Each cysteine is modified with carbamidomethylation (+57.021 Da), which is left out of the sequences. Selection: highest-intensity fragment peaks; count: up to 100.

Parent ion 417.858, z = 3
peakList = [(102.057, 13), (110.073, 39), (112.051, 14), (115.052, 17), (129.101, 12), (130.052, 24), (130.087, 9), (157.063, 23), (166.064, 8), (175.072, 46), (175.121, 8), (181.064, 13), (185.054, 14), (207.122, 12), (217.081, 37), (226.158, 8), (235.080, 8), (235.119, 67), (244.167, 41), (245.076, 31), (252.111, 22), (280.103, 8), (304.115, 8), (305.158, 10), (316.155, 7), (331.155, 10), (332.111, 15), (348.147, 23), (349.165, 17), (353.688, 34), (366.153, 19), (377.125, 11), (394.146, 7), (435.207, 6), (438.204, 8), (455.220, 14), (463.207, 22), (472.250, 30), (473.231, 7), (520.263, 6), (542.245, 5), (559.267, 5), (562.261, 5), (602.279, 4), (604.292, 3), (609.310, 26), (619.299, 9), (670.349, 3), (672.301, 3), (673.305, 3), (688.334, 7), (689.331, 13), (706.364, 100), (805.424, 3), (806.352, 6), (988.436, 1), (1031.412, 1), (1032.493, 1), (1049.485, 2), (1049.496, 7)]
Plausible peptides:
1. DSDEVPHNNPK, 99%
Modifications: none
Elemental formula: C51H78N16O21
Bonds covered: 6 of 10
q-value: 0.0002
Measured neutral mass: 1250.552 Da
Order taken from the database: D1-S2, D3-E4, P10-K11
Fragment assignments: imm(H) (110.073), y1-H2O (129.101), y1-NH3 (130.087), a2 (175.072), b2-H2O (185.054), int(PH-CO) (207.122), int(DE-CO) (217.081), int(PH) (235.119), y2 (244.167), int(DE) (245.076), int(HN) (252.111), y5²⁺ (305.158), int(SDE) (332.111), y6²⁺ (353.688), int(HNN) (366.153), y4-NH3 (455.220), int(PHNN) (463.207), y4 (472.250), y5 (609.310), y6-NH3 (689.331), y6 (706.364), y7 (805.424), y9 (1049.496)

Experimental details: The sample material stems from Arabidopsis thaliana. Proteolysis: trypsin. What were the spectra measured on? TripleTOF 5600.